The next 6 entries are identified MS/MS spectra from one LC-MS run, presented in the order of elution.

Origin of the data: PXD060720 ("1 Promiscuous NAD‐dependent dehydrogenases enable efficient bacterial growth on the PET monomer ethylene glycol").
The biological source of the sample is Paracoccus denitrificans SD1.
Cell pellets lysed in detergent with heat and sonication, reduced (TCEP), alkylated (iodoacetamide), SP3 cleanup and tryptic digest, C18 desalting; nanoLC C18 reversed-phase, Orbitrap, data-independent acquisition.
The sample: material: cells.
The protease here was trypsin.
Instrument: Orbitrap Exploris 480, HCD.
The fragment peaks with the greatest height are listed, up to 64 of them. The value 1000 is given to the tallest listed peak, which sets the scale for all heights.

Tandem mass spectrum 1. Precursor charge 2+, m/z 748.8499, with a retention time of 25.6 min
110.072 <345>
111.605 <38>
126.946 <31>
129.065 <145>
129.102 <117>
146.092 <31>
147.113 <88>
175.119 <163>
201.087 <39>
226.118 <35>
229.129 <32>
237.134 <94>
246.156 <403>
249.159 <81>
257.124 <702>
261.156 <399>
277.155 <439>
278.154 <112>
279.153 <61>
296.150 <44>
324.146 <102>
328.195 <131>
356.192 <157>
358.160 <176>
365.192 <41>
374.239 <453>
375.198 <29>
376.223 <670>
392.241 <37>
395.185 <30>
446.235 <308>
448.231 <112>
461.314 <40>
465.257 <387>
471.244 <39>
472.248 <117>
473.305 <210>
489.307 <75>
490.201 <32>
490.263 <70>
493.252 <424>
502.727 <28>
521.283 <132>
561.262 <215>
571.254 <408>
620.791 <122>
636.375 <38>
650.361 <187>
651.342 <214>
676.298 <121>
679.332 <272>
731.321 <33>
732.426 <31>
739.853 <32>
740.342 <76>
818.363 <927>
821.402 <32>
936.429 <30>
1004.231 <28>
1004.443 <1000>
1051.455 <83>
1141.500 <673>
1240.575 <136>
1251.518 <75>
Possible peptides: {"GAQVHWAADDAEAR": "99%"}
PTMs: none
Calculated mass: 1495.6804 Da
Precursor mass error: +3.2 ppm
Assignments: 110.072 imm(H) | 129.065 b2 | 175.119 y1 | 201.087 internal AE | 229.129 a3 | 237.134 internal VH | 246.156 y2 | 257.124 b3 | 296.150 internal HW-CO | 324.146 internal HW | 328.195 a4 | 356.192 b4 | 365.192 internal QVH | 375.198 y3 | 395.185 internal HWA | 446.235 y4 | 465.257 a5 | 493.252 b5 | 502.727 y9++ | 561.262 y5 | 571.254 y10++ | 620.791 y11++ | 676.298 y6 | 679.332 b6 | 740.342 prec-NH3++ | 818.363 y8 | 821.402 b8 | 936.429 b9 | 1004.443 y9 | 1051.455 b10 | 1141.500 y10 | 1240.575 y11

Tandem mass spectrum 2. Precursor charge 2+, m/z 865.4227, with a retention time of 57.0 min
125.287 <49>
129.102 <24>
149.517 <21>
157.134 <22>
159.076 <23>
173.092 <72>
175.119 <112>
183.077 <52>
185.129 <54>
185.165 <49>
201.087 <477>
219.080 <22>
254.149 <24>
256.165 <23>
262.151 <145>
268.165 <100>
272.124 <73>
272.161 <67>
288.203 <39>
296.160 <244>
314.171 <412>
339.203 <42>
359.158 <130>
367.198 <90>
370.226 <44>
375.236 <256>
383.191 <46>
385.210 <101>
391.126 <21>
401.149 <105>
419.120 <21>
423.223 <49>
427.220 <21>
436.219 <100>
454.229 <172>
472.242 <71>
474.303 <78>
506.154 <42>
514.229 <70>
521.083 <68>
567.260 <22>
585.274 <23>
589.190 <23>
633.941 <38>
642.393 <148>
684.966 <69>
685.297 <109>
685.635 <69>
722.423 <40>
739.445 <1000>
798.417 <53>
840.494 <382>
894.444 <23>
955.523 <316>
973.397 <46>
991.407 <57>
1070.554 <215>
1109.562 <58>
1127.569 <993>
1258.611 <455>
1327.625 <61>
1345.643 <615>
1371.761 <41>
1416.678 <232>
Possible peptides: {"EALASMGDDTPPAVLSR": "99%"}
PTMs: none
Calculated mass: 1728.8352 Da
Precursor mass error: -2.5 ppm
Assignments: 157.134 internal AL-CO | 159.076 internal AS | 173.092 a2 | 175.119 y1 | 183.077 b2-H2O | 185.129 internal AL | 201.087 b2 | 219.080 internal SM | 254.149 internal LAS-H2O | 256.165 internal ALA | 262.151 y2 | 268.165 internal PAV | 272.161 internal LAS | 296.160 b3-H2O | 314.171 b3 | 367.198 b4-H2O | 375.236 y3 | 385.210 b4 | 391.126 internal SMGD | 419.120 internal MGDD | 454.229 b5-H2O | 472.242 b5 | 474.303 y4 | 585.274 b6-H2O | 642.393 y6 | 722.423 y7-NH3 | 739.445 y7 | 840.494 y8 | 955.523 y9 | 973.397 b10-H2O | 991.407 b10 | 1070.554 y10 | 1109.562 y11-H2O | 1127.569 y11 | 1258.611 y12 | 1327.625 y13-H2O | 1345.643 y13 | 1416.678 y14

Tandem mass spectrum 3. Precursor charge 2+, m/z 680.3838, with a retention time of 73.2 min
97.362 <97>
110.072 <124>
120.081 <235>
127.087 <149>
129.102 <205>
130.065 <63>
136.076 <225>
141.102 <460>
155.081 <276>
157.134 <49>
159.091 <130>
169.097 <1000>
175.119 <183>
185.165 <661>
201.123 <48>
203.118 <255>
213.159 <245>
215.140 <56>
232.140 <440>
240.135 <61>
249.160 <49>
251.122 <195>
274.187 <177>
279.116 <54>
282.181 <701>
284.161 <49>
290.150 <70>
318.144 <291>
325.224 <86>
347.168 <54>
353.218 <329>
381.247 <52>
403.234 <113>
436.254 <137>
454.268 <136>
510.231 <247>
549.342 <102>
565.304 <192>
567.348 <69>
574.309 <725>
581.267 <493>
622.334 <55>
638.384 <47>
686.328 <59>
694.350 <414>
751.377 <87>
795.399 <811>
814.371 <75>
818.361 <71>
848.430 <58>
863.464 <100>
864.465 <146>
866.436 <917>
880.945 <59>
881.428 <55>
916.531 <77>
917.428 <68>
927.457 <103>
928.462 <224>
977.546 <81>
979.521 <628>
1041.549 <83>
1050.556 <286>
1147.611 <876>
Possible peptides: {"IVPALATLAYDGR": "99%"}
PTMs: none
Calculated mass: 1358.7558 Da
Precursor mass error: -2.0 ppm
Assignments: 136.076 imm(Y) | 141.102 internal PA-CO | 169.097 internal PA | 175.119 y1 | 185.165 a2 | 213.159 b2 | 215.140 internal TL | 232.140 y2 | 282.181 internal PAL | 347.168 y3 | 353.218 internal PALA | 381.247 b4 | 454.268 internal PALAT | 510.231 y4 | 565.304 y11-H2O++ | 567.348 internal PALATL | 574.309 y11++ | 581.267 y5 | 694.350 y6 | 795.399 y7 | 848.430 y8-H2O | 866.436 y8 | 979.521 y9 | 1050.556 y10 | 1147.611 y11

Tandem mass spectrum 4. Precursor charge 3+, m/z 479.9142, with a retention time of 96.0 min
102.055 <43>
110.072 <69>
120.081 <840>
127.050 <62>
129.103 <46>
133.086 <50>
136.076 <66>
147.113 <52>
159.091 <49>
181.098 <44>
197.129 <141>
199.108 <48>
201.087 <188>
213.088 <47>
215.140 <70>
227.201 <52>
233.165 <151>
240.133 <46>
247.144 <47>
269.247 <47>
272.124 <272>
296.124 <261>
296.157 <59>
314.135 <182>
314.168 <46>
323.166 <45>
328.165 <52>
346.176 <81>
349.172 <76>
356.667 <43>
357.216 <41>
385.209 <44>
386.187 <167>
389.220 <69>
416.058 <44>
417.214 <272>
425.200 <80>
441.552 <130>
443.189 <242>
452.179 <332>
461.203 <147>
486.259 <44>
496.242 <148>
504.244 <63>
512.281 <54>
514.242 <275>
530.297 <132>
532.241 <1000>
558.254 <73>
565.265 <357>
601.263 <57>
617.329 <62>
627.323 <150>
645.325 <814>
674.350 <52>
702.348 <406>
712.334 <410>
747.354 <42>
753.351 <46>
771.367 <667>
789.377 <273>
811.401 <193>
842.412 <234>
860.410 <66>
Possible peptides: {"EIAEAIVFLCSDK": "90%"}
Assignments: 102.055 a1 | 120.081 imm(F) | 129.103 y1-H2O | 147.113 y1 | 215.140 a2 | 272.124 internal AEA | 296.157 b3-H2O | 314.168 b3 | 349.172 y3 | 356.667 y6++ | 385.209 internal IAEA | 425.200 b4-H2O | 452.179 y4 | 496.242 b5-H2O | 514.242 b5 | 565.265 y5 | 712.334 y6 | 811.401 y7

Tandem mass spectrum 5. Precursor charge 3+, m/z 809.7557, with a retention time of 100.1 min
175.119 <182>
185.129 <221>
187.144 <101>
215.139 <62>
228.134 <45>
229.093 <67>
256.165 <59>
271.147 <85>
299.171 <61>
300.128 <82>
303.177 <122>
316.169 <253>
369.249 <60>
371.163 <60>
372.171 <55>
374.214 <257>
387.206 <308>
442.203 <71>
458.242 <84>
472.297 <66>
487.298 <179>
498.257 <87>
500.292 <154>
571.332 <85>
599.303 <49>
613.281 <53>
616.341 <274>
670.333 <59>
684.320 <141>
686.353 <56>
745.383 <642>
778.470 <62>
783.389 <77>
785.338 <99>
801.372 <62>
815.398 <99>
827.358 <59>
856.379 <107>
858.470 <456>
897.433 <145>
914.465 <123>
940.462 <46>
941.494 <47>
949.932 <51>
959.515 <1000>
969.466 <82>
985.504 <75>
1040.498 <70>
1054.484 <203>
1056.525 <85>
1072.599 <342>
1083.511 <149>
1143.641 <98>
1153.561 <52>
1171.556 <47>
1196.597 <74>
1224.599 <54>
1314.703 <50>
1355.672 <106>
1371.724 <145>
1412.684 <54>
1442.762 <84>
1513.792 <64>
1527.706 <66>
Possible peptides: {"ALMALADEVAAGGNALTIEEIAQR": "99%"}
PTMs: none
Calculated mass: 2426.2475 Da
Precursor mass error: -0.9 ppm
Assignments: 175.119 y1 | 185.129 b2 | 187.144 internal LT-CO | 215.139 internal LT | 229.093 internal GGN | 256.165 internal ALA | 299.171 internal NAL | 300.128 internal AGGN | 303.177 y2 | 316.169 b3 | 374.214 y3 | 387.206 b4 | 472.297 a5 | 487.298 y4 | 500.292 b5 | 571.332 b6 | 616.341 y5 | 686.353 b7 | 745.383 y6 | 815.398 b8 | 858.470 y7 | 914.465 b9 | 959.515 y8 | 985.504 b10 | 1072.599 y9 | 1143.641 y10 | 1314.703 y12 | 1355.672 b15 | 1371.724 y13 | 1442.762 y14 | 1513.792 y15
Apparently also in the isolation window: GTTSAHANSLGGVALNAWDSELWNVADWHR (4+), giving 498.257 y3 | 613.281 y4 | 684.320 y5 | 783.389 y6 | 897.433 y7 | 1054.484 b12 | 1083.511 y8 | 1153.561 b13 | 1196.597 y9 | 1224.599 b14 | 1527.706 y12

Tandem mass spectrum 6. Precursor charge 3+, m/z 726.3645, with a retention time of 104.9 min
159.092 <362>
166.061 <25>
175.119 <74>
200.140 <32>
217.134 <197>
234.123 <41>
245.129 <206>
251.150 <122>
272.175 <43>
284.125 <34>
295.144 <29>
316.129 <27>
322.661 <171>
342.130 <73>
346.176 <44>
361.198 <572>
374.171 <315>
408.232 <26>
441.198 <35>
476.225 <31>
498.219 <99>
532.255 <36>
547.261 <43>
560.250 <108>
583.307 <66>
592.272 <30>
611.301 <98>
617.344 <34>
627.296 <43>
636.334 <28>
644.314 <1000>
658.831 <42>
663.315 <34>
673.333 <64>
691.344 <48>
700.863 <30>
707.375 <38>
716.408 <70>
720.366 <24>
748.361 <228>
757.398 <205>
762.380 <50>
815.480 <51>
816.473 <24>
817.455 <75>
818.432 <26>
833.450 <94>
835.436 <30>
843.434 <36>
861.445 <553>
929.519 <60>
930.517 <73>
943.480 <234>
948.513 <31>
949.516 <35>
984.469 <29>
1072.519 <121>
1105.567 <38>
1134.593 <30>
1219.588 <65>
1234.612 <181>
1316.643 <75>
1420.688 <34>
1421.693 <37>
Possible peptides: {"LHPEDVGIPFEWLPADWR": "99%"}
PTMs: none
Calculated mass: 2176.0742 Da
Precursor mass error: -1.1 ppm
Assignments: 159.092 imm(W) | 175.119 y1 | 217.134 internal PF-CO | 245.129 internal PF | 251.150 b2 | 284.125 internal PAD | 316.129 internal EW | 322.661 y5++ | 342.130 internal PED | 346.176 b6++ | 361.198 y2 | 374.171 internal PFE | 441.198 internal PEDV | 476.225 y3 | 498.219 internal PEDVG | 547.261 y4 | 560.250 internal PFEW | 592.272 b5 | 611.301 internal PEDVGI | 644.314 y5 | 658.831 y10++ | 673.333 b6-H2O | 691.344 b6 | 720.366 prec-H2O+++ | 748.361 b7 | 757.398 y6 | 833.450 a8 | 843.434 b8-H2O | 861.445 b8 | 943.480 y7 | 1072.519 y8 | 1105.567 b10 | 1219.588 y9 | 1234.612 b11 | 1316.643 y10 | 1420.688 b12 | 1421.693 b12 isotope